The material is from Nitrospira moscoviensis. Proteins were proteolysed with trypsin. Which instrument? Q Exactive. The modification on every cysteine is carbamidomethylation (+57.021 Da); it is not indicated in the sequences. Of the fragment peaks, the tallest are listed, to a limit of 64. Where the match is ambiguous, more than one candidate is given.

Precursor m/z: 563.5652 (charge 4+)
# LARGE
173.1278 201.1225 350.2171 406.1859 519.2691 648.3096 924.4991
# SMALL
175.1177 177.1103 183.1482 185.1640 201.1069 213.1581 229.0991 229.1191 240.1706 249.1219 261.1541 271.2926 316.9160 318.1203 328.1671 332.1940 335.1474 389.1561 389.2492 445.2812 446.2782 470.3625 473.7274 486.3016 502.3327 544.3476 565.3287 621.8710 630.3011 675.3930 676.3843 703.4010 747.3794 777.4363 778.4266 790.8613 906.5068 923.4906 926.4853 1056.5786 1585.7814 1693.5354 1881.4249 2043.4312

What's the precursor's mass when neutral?
2250.232 Da, calculated as (m/z − 1.00728) × 4.

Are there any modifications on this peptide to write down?
Nope.

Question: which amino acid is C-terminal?
R, arginine.

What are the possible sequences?
VLHPVAGKPMVLYVVELACR
Estimated probability: 99%

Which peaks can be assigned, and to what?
{"b3": 350.22, "y5": 648.31, "y3": 406.19, "y4": 519.27, "y1": 175.12, "y6": 747.38, "y2": 335.15, "a2": 185.16, "b12^2": 621.87, "y2-17": 318.12, "int(PMV)": 328.17, "b11^2": 565.33, "y5-18": 630.30, "b2": 213.16, "b13^2": 703.40, "y3-17": 389.16}

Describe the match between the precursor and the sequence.
Theory gives m/z 563.5668; the error is then -2.8 ppm.

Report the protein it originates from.
Bifunctional protein GlmU (glmU, A0A0K2GFU2), residues 34 to 53.

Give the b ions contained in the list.
b2, b3, b11, b12 and b13.

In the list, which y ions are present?
y1, y2, y3, y4, y5 and y6.